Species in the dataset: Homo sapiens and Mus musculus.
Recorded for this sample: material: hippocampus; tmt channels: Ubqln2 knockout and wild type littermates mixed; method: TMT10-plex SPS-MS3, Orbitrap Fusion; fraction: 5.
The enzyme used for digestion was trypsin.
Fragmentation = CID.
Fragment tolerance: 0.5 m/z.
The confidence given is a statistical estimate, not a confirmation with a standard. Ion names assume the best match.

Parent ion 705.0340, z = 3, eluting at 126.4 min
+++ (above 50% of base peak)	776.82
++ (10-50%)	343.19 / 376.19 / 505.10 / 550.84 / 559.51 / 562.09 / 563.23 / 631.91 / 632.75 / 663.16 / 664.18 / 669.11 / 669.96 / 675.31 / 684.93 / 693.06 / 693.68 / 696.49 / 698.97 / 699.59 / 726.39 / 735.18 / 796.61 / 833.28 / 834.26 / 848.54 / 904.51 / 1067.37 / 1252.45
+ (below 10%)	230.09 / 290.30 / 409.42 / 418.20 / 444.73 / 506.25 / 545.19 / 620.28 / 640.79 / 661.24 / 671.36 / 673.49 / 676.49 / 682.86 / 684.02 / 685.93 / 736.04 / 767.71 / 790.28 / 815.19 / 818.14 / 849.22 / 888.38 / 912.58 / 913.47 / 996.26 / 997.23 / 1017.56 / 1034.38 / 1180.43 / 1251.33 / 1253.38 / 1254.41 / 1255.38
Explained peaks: 418.20: y3, 505.10: y4, 545.19: y5-NH3, 559.51: b9++, 562.09: y5, 563.23: y5 iso1, 631.91: b10-H2O++, 640.79: b10++, 663.16: y6, 669.11: b11++, 698.97: precursor-H2O+++, 726.39: b12++, 776.82: b13++, 815.19: y8-H2O, 833.28: y8, 848.54: b15++, 888.38: b7, 912.58: b16++, 996.26: y9
Rank 1: [+229.1629]-AAANLFAQTYGLTGSQDR (near certain, 99%)
Molecular formula: C89[13C]4H146N25[15N]O30
Monoisotopic mass: 2112.0803 Da
Matched intensity: 43%
Bond coverage: 9 of 17
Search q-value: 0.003
Measured neutral mass: 2112.080 Da
Residues whose order the peaks leave open: A1-A7, Q8-T9, D17-R18